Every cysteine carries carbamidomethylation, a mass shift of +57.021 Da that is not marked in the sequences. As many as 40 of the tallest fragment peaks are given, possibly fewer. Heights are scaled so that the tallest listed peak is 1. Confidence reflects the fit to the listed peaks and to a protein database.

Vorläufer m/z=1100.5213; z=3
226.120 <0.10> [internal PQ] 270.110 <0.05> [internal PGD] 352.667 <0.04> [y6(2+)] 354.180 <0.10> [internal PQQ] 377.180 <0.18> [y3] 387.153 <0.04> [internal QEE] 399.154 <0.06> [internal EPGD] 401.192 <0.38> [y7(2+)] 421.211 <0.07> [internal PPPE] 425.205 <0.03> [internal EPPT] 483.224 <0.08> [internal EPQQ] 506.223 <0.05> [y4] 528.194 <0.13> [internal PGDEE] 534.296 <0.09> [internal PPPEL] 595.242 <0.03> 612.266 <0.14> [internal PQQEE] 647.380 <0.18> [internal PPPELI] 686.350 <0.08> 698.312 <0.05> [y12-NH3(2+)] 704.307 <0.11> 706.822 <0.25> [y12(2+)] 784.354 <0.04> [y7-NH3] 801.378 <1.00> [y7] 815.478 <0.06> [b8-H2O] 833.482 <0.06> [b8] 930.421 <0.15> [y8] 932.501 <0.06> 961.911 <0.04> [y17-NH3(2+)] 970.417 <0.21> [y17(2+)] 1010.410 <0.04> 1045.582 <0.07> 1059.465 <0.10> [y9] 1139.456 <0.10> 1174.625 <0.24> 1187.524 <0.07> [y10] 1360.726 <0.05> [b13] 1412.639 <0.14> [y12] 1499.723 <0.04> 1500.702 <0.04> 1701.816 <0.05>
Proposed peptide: SVPPPELIGPMLEPGDEEPQQEEPPTESRD
P(correct): 0.90
Mods: none | Formula: C141H219N35O54S | Error: +7.1 ppm | Matched intensity: 82% | Bonds covered: 10 of 29 | Protein: X antigen family member 3 (XAGE3, Q8WTP9) | Taxon: Homo sapiens | Residues whose order the peaks leave open: S1-I8, G9-E13, P14-E18, P19-Q20, P25-T26, S28-D30

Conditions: This sample is of Homo sapiens origin. The fragments were produced by HCD.